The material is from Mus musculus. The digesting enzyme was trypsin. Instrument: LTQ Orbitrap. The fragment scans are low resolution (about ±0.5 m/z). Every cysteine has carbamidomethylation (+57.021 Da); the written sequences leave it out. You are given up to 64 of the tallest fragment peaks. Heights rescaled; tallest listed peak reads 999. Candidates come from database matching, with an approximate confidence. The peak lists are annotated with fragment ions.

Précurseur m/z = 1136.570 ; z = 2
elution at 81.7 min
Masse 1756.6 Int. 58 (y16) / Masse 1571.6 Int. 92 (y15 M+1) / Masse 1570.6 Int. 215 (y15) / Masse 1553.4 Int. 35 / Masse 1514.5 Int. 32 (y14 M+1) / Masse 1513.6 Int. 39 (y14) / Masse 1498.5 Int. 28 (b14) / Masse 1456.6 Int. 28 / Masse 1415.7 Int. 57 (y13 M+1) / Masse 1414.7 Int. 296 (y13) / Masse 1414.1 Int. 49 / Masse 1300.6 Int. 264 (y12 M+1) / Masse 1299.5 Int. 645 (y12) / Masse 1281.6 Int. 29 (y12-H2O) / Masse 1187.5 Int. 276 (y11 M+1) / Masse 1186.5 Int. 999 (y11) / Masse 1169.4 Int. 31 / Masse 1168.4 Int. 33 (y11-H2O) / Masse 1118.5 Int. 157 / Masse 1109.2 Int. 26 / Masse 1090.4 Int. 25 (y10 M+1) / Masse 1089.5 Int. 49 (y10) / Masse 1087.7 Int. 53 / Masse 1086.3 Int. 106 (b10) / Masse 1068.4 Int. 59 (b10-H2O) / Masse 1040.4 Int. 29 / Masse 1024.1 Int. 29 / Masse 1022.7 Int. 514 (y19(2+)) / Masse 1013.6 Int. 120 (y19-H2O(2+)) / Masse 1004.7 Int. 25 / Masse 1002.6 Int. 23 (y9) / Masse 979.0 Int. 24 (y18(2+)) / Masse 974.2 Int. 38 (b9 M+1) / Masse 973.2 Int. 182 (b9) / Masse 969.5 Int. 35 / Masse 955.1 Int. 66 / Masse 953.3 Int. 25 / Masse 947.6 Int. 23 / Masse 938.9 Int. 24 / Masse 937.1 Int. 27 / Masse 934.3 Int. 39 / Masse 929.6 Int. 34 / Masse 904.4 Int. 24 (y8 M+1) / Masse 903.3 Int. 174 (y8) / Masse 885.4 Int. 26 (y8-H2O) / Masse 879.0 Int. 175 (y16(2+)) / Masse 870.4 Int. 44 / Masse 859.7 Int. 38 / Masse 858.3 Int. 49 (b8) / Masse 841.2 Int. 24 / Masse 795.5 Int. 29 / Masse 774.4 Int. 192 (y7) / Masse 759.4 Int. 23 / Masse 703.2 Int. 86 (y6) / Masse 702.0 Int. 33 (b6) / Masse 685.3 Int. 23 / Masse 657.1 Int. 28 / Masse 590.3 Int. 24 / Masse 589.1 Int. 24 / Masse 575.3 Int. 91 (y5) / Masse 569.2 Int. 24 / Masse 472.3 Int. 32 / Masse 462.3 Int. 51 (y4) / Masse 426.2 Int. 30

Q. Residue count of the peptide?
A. It has 21 residues.

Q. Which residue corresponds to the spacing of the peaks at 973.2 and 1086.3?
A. The separation is 113.1, consistent with leucine or isoleucine (L/I) at residue mass 113.1.

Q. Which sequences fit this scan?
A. IDSAEWGVDLPSVEAQLGSHR(+6)
Conf.: near certain

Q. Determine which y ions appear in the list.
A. y4, y5, y6, y7, y8, y9, y10, y11, y12, y13, y14, y15, y16, y18 and y19.

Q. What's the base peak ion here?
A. The identity of the m/z 1186.5 peak is y11: the last 11 residues (PSVEAQLGSHR), charge 1+.